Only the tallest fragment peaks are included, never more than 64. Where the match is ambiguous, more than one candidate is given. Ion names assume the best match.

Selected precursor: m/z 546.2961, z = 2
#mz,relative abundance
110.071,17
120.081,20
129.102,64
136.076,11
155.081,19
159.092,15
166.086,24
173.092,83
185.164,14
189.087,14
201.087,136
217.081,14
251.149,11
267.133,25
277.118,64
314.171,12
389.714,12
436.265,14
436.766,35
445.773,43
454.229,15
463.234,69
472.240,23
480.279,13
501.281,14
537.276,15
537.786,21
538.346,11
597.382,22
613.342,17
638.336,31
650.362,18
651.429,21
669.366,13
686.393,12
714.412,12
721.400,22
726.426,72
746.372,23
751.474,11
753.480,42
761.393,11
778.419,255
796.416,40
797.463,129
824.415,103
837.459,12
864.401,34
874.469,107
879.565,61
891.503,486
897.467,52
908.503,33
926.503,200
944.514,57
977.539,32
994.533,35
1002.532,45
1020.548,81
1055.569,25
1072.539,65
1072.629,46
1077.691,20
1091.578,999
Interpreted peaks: 166.086 (y1), 650.362 (y5), 721.400 (y6), 778.419 (y7), 389.714 (y7 2+), 891.503 (y8), 1020.548 (y9), 201.087 (b2), 314.171 (b3), 669.366 (b7), 797.463 (b8), 926.503 (b9), 277.118 (y2-H2O), 761.393 (y7-NH3), 874.469 (y8-NH3), 1002.532 (y9-H2O), 173.092 (a2), 537.786 (precursor-NH3 2+), 1091.578 (precursor), 120.081 (Imm-F)
Likeliest peptide: AELGARAKEF
Confidence in the match: 0.99
Mods: none
Chemical formula: C48H78N14O15
Theoretical neutral mass: 1090.5771 Da
Mass error: +0.5 ppm
Cleavages seen: 8 of 9
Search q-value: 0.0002
Order not fixed by the main ion series: R6-A7

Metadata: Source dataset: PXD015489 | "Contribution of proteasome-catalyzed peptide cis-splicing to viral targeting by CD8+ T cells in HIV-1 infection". The biological source of the sample is Homo sapiens. Conditions of this sample: strain: C8166; material: T cell line cells; treatment: uninfected; extract: HLA class I-bound peptides (W6/32 immunoprecipitation). Digestion: none; peptides measured without protease treatment. These spectra were measured on Orbitrap Fusion Lumos.